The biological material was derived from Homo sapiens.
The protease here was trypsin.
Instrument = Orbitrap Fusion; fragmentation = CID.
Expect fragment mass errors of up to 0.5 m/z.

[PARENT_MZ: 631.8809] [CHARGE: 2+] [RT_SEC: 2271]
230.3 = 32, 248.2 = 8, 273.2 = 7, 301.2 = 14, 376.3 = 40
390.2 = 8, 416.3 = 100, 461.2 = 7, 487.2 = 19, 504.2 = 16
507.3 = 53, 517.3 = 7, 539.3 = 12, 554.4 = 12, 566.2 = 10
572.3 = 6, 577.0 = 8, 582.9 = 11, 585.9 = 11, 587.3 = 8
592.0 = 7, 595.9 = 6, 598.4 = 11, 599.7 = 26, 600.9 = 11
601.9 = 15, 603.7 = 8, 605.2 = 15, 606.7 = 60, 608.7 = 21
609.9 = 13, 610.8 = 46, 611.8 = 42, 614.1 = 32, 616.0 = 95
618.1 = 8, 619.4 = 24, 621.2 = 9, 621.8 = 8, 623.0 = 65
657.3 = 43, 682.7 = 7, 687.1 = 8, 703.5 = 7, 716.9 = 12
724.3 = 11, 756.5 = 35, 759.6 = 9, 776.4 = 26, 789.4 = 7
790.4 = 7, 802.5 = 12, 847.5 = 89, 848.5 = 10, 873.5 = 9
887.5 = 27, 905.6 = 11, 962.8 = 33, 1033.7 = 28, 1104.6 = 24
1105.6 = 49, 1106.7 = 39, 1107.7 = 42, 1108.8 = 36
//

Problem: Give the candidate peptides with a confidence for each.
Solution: (+229.16)-ADAK(+42.01)VMK(+229.16)
Confidence: confident

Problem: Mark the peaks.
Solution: 273.2 [a1], 301.2 [b1], 376.3 [y1], 416.3 [b2], 487.2 [b3], 507.3 [y2], 623.0 [p-H2O++], 657.3 [b4], 756.5 [b5], 776.4 [y4], 847.5 [y5], 848.5 [y5 iso1], 887.5 [b6], 962.8 [y6]

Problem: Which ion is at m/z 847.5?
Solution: The ion y5 accounts for m/z 847.5: the last 5 residues (AKVMK), charge 1+.

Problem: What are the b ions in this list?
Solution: b1, b2, b3, b4, b5 and b6.

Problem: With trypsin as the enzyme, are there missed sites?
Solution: No, none.

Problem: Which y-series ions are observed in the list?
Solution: y1, y2, y4, y5 and y6.